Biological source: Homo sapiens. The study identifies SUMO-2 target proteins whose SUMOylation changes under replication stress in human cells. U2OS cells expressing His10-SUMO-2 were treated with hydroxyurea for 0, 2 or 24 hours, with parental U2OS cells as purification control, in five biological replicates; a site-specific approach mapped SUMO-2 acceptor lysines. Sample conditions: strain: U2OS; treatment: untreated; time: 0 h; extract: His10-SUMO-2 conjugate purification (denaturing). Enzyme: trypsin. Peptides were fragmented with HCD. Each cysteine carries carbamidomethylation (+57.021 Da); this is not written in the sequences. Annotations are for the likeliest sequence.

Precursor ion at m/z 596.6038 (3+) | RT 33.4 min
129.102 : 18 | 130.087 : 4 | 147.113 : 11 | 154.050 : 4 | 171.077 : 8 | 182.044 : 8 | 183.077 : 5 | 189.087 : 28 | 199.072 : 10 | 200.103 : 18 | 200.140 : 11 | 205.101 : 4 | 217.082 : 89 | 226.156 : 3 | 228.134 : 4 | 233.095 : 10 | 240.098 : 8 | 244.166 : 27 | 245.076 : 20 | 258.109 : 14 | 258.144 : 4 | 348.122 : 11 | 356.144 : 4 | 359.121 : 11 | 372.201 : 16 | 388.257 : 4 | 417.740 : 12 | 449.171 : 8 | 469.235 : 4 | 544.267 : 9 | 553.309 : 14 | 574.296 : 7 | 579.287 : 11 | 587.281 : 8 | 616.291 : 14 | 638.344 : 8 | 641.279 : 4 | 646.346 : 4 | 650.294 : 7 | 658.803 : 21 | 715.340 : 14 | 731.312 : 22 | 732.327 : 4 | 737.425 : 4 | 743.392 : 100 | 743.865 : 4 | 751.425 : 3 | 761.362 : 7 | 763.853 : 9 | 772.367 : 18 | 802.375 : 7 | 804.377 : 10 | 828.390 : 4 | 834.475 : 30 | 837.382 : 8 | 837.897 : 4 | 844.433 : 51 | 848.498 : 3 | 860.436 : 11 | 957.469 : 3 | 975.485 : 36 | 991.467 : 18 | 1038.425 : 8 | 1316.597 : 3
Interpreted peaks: 147.113 is y1 +K | 244.166 is y2 +P | 616.291 is y5 +EEN | 731.312 is y6 +D | 544.267 is y9(2+) +DKL | 1316.597 is y11 +ND | 658.803 is y11(2+) | 715.340 is y12(2+) +L | 772.367 is y13(2+) +N | 245.076 is b2 +N(+0.98)E | 359.121 is b3 +N | 129.102 is y1-H2O | 130.087 is y1-NH3 | 226.156 is y2-H2O | 469.235 is y4-H2O | 650.294 is y11-NH3(2+) | 763.853 is y13-NH3(2+) | 217.082 is a2
Best hit: N(+0.98)ENLNDDKLDEENPK [0.99]
Formula: C72H114N20O33 | Precursor mass error: +2.2 ppm | Intensity explained: 35% | Bond coverage: 8 of 14 | Measured neutral mass: 1786.790 Da | Residues the ladder does not order: N1-E2, N5-D6, D7-L9, E11-N13